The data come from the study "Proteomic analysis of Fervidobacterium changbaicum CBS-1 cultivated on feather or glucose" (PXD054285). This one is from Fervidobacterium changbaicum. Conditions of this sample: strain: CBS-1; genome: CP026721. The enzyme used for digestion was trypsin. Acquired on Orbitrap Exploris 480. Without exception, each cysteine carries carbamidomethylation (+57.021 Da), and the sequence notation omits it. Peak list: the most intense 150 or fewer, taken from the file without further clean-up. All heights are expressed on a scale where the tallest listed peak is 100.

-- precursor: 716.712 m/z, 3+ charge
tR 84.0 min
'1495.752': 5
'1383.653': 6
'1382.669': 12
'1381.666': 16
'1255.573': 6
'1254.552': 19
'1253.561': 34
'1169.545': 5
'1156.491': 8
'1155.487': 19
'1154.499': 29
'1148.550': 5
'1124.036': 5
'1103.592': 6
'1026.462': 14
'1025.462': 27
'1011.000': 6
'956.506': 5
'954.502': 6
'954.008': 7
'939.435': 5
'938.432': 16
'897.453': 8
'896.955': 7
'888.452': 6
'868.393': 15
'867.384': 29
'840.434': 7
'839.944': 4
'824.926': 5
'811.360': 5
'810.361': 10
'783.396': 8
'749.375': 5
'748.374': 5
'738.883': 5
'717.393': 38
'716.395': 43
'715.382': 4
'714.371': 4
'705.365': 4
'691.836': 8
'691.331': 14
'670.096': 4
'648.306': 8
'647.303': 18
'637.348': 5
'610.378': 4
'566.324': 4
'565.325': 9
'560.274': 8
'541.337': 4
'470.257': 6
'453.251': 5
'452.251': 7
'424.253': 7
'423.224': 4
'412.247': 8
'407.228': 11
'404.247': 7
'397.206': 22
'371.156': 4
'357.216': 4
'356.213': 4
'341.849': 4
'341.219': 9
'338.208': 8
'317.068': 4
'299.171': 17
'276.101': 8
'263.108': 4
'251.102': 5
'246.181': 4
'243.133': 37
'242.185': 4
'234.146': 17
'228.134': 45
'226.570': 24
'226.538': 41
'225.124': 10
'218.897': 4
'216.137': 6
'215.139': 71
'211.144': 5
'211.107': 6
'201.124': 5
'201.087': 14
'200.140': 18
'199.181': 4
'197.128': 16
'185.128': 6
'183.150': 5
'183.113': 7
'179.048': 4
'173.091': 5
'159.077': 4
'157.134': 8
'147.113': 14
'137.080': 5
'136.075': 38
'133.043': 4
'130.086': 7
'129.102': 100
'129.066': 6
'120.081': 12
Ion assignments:
m/z 129.066: int. AG
m/z 129.102: y1-H2O
m/z 130.086: y1-NH3
m/z 136.075: imm Y
m/z 137.080: imm Y isotope
m/z 147.113: y1
m/z 157.134: int. IA-CO
m/z 159.077: int. SA
m/z 185.128: int. IA
m/z 200.140: int. LN-CO
m/z 215.139: a2
m/z 216.137: y2-H2O
m/z 225.124: b2-H2O
m/z 228.134: int. LN
m/z 234.146: y2
m/z 242.185: int. IK
m/z 243.133: b2
m/z 251.102: int. YS
m/z 299.171: int. NIA
m/z 338.208: b3-H2O
m/z 341.219: int. LLN
m/z 356.213: b3
m/z 397.206: y3
m/z 452.251: b4-H2O
m/z 470.257: b4
m/z 560.274: y4
m/z 565.325: b5-H2O
m/z 566.324: b5-H2O isotope
m/z 637.348: b6-NH3
m/z 647.303: y5
m/z 648.306: y5 isotope
m/z 691.331: y12^2
m/z 691.836: y12^2 isotope
m/z 738.883: y13-H2O^2
m/z 783.396: y14^2
m/z 810.361: y6
m/z 811.360: y6 isotope
m/z 839.944: y15^2
m/z 867.384: y7
m/z 868.393: y7 isotope
m/z 888.452: y16-NH3^2
m/z 896.955: y16^2
m/z 897.453: y16^2 isotope
m/z 938.432: y8
m/z 939.435: y8 isotope
m/z 1025.462: y9
m/z 1026.462: y9 isotope
m/z 1154.499: y10
m/z 1253.561: y11
m/z 1381.666: y12
m/z 1382.669: y12 isotope
Interpretation: ELLNIAIKVESAGYSYYSK 99%
Formula: C99H154N22O31
Intensity explained: 63%
Bonds covered: 16 of 18
From protein: Ferritin (CBS1_03175, A0ABX5QQX2)
Organism: Fervidobacterium changbaicum
Neutral mass: 2147.114 Da